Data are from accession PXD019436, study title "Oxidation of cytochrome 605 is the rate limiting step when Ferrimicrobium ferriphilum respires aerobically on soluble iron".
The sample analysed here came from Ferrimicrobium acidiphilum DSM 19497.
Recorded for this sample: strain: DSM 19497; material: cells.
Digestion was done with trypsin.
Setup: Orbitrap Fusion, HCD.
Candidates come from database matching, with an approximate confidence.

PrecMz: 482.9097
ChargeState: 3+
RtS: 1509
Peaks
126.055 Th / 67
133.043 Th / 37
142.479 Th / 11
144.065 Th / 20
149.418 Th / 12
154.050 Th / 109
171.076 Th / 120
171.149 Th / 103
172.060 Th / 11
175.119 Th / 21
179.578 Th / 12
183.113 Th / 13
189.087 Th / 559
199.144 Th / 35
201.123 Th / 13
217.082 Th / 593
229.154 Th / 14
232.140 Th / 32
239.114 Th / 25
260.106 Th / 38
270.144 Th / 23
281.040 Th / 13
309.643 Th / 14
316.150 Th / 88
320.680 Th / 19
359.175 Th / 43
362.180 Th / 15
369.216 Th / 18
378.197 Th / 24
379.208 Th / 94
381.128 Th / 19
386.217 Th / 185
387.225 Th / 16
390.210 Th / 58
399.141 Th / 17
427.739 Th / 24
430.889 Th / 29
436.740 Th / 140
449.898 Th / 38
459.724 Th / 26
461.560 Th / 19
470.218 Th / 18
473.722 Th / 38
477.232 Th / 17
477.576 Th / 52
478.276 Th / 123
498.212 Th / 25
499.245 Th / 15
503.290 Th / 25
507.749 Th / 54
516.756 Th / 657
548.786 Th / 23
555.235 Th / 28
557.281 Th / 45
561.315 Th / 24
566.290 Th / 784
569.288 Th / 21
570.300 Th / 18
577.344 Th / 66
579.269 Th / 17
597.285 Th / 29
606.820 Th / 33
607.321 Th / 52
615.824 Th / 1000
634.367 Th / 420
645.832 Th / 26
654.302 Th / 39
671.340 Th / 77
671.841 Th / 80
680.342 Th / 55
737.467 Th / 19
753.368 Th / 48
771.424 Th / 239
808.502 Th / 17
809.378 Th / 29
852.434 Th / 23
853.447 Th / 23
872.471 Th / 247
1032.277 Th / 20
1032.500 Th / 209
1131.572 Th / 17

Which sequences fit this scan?
SQ(deam)VVC(cam)THGVVFGR, 0.99

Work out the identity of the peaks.
615.824 y11++ | 566.290 y10++ | 516.756 y9++ | 217.082 b2 | 189.087 a2 | 634.367 y6 | 872.471 y8 | 771.424 y7 | 1032.500 y9 | 386.217 y7++ | 436.740 y8++ | 478.276 y4 | 171.149 internal-VV-CO | 379.208 y3 | 316.150 b3 | 671.841 y12-H2O++ 13C | 671.340 y12-H2O++ | 577.344 y5 | 680.342 y12++ | 507.749 y9-H2O++ | 557.281 y10-H2O++ | 359.175 internal-VVC(cam) | 260.106 internal-VC(cam) | 133.043 imm(C(cam)) | 199.144 internal-VV | 606.820 y11-H2O++ | 232.140 y2 | 498.212 internal-VC(cam)TH | 239.114 internal-TH | 427.739 y8-H2O++ | 175.119 y1 | 399.141 internal-C(cam)TH | 477.232 precursor-NH3+++ | 1131.572 y10 | 362.180 y3-NH3

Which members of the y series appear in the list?
y1, y2, y3, y4, y5, y6, y7, y8, y9, y10, y11 and y12.

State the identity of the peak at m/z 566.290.
It is y10++ at m/z 566.290: the last 10 residues (VCTHGVVFGR), charge 2+.

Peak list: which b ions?
b2 and b3.